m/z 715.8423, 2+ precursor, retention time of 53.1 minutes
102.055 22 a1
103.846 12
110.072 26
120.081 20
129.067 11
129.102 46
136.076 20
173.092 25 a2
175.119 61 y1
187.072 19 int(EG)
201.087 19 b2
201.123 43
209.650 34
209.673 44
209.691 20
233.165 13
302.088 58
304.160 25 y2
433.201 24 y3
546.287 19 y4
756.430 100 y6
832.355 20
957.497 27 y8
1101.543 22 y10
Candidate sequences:
  EAEGSSNPLLEER (0.99)
Intensity explained: 50%
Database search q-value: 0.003

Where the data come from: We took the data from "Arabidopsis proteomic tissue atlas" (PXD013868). Sample species: Arabidopsis thaliana. Recorded for this sample: strain: Columbia-0; genotype: wild type. The digestion used trypsin. Mass spectrometer: Q Exactive HF. Fragmentation method: HCD.